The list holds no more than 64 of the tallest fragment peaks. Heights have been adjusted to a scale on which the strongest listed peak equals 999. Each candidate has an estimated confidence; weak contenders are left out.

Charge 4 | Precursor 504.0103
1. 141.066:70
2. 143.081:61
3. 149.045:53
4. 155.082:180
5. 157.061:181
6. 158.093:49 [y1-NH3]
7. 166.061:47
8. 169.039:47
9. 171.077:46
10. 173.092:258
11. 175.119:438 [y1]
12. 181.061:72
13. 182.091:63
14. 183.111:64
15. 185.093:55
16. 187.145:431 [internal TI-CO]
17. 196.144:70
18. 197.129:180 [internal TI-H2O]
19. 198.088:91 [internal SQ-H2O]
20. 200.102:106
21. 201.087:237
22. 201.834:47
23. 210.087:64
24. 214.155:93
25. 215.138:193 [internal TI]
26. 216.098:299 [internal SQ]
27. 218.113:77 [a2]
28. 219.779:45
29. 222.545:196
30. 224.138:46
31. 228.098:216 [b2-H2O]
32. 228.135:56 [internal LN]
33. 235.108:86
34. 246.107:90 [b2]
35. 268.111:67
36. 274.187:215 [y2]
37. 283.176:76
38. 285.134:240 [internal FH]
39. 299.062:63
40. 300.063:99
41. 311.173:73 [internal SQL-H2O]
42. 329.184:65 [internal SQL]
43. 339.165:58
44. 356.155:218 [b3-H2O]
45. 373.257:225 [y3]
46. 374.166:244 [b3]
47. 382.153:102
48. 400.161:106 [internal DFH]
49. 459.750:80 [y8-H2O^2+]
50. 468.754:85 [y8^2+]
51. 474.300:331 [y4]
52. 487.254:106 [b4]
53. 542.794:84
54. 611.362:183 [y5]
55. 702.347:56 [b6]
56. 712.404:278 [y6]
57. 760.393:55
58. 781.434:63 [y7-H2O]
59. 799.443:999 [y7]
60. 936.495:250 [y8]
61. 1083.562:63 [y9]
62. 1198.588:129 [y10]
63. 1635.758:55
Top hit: (+57.02)-TSQLNTIDFHSTHTVVR
Certainty: 0.75
Alternative assignments: other (0.25)
Measured neutral mass: 2012.012 Da

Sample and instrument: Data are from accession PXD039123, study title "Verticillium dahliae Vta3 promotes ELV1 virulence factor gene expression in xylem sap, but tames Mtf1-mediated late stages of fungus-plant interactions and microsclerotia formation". Biological source: Verticillium dahliae JR2. Experimental condition: strain: JR2; material: mycelium; medium: potato dextrose medium; time: 5 days growth; extract: GFP-Trap pull-down eluate. The protease used was trypsin. Run on Q Exactive HF. Fragment peaks have been charge-reduced to 1+ wherever their charge could be determined.